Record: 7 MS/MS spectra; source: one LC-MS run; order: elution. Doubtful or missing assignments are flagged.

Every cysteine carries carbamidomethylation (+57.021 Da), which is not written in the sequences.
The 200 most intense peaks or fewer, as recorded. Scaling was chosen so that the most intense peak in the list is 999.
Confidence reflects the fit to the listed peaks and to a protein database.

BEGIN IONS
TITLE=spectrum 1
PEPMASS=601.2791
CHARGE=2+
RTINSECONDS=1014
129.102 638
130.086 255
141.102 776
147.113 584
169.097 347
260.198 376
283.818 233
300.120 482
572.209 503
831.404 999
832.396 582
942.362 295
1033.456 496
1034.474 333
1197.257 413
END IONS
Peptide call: APSDPQCADIK (good)
PTMs: only the fixed ones | Chemical formula: C49H80N14O19S | Bonds covered: 4 of 10
Fragment ions:
y1 147.113
y2 260.198
y7 831.404
y9 1033.456
b2 169.097
b9 942.362
y1-H2O 129.102
y1-NH3 130.086
a2 141.102
internal PSD 300.120
internal PQCAD 572.209

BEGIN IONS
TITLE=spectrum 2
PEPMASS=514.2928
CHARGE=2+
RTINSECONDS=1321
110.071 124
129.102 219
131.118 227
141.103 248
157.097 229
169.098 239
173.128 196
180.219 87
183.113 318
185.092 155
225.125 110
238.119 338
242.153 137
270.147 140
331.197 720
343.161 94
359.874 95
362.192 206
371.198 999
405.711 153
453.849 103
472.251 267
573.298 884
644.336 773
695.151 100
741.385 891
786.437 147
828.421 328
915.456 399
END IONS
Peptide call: IQENVIPSK (good)
PTMs: none | Chemical formula: C45H78N12O15 | Bonds covered: 3 of 8
Fragment ions:
y3 331.197
y7 786.437
b2 242.153
b3 371.198
y1-H2O 129.102
b2-NH3 225.125
internal ENV 343.161

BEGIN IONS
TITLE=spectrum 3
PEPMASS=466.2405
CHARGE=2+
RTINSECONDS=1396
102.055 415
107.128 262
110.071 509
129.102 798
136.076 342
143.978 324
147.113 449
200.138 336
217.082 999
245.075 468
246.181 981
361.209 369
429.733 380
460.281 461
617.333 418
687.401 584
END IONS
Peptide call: DENLVDVK (firm)
PTMs: none | Chemical formula: C39H66N10O16 | Bonds covered: 5 of 7
Fragment ions:
y1 147.113
y2 246.181
y3 361.209
y4 460.281
y6 687.401
b2 245.075
y1-H2O 129.102
a2 217.082
imm(E) 102.055

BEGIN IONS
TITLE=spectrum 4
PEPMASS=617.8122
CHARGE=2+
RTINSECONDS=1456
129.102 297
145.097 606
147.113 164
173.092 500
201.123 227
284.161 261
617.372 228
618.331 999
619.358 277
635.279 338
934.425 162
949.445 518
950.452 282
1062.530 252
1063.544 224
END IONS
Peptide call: TALSNLTEEEK (good)
PTMs: none | Chemical formula: C51H87N13O22 | Bonds covered: 3 of 10
Fragment ions:
y1 147.113
y8 949.445
y9 1062.530
b2 173.092
y1-H2O 129.102
a2 145.097
internal LS 201.123
y8 iso1 950.452

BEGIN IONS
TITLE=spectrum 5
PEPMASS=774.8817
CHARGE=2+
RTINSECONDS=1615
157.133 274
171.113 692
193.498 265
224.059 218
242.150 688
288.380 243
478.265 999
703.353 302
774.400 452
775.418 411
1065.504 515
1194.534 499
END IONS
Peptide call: VAAIEGGEGDATPFSK (good)
PTMs: none | Chemical formula: C67H105N17O25 | Bonds covered: 4 of 15
Fragment ions:
y4 478.265
y12 1194.534
b2 171.113
b3 242.150

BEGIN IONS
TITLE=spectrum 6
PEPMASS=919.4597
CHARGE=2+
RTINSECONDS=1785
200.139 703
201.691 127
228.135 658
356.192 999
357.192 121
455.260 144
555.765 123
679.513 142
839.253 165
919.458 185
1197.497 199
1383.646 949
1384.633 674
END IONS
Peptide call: NIQVPTTSYTMNNNIK (tentative)
Fragment ions:
y12 1383.646
b2 228.135
b3 356.192
b4 455.260
a2 200.139
p++ 919.458
b3 iso1 357.192

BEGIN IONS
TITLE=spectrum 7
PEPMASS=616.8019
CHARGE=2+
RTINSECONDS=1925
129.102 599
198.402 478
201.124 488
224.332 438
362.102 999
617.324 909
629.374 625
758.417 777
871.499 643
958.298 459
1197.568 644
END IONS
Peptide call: MDDIENIINR (good)
PTMs: none | Chemical formula: C50H85N15O19S | Bonds covered: 3 of 9
Fragment ions:
y5 629.374
y6 758.417
y7 871.499
b3 362.102

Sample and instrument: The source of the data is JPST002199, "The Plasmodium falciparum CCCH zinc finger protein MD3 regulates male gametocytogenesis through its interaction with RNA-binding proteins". The sample: organism: Plasmodium falciparum. Digestion protease: trypsin. Fragmentation by HCD.